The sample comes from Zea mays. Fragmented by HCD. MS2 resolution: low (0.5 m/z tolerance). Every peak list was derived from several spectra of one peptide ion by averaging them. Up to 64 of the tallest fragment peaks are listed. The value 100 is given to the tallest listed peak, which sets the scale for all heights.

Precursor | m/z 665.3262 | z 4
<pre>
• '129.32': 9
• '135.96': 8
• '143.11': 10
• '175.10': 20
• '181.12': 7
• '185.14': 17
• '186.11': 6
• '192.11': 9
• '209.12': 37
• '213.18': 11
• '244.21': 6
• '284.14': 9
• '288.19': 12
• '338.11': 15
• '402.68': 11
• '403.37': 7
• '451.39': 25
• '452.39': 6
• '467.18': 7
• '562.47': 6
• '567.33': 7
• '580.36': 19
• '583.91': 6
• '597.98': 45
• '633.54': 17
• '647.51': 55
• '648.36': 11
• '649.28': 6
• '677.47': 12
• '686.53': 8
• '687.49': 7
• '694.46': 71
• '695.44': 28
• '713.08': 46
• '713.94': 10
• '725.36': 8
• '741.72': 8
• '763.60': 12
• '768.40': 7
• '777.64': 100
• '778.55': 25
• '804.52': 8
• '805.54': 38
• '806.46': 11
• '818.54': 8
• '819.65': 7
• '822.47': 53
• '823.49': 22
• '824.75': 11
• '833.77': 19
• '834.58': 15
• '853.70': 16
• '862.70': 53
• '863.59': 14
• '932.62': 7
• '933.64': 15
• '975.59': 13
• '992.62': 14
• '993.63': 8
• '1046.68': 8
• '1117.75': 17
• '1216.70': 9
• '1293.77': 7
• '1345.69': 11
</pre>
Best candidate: AHEEEELAREVMELGLQNEYLR
Estimated confidence: confident
Chemical formula: C113H180N32O40S
Share of listed intensity explained: 66%
Residues whose order the peaks leave open: A1-H2, L7-E10
Peak identities:
<pre>
• '129.32': 9 (?)
• '135.96': 8 (Imm-Y)
• '143.11': 10 (?)
• '175.10': 20 (y1)
• '181.12': 7 (a2)
• '185.14': 17 (?)
• '186.11': 6 (?)
• '192.11': 9 (?)
• '209.12': 37 (b2)
• '213.18': 11 (?)
• '244.21': 6 (?)
• '284.14': 9 (?)
• '288.19': 12 (y2)
• '338.11': 15 (b3)
• '402.68': 11 (?)
• '403.37': 7 (?)
• '451.39': 25 (y3)
• '452.39': 6 (y3 13C)
• '467.18': 7 (b4)
• '562.47': 6 (y4-H2O)
• '567.33': 7 (?)
• '580.36': 19 (y4)
• '583.91': 6 (?)
• '597.98': 45 (b10(2+))
• '633.54': 17 (?)
• '647.51': 55 (b11(2+))
• '648.36': 11 (?)
• '649.28': 6 (?)
• '677.47': 12 (y5-NH3)
• '686.53': 8 (?)
• '687.49': 7 (?)
• '694.46': 71 (y5)
• '695.44': 28 (y5 13C)
• '713.08': 46 (b12(2+))
• '713.94': 10 (?)
• '725.36': 8 (b6)
• '741.72': 8 (?)
• '763.60': 12 (?)
• '768.40': 7 (?)
• '777.64': 100 (b13(2+))
• '778.55': 25 (?)
• '804.52': 8 (y6-H2O)
• '805.54': 38 (?)
• '806.46': 11 (?)
• '818.54': 8 (?)
• '819.65': 7 (?)
• '822.47': 53 (y6)
• '823.49': 22 (y6 13C)
• '824.75': 11 (?)
• '833.77': 19 (b14(2+))
• '834.58': 15 (?)
• '853.70': 16 (b15-H2O(2+))
• '862.70': 53 (b15(2+))
• '863.59': 14 (?)
• '932.62': 7 (?)
• '933.64': 15 (?)
• '975.59': 13 (y8-NH3)
• '992.62': 14 (y8)
• '993.63': 8 (y8 13C)
• '1046.68': 8 (?)
• '1117.75': 17 (?)
• '1216.70': 9 (y10-H2O or y20-H2O(2+))
• '1293.77': 7 (b11)
• '1345.69': 11 (?)
</pre>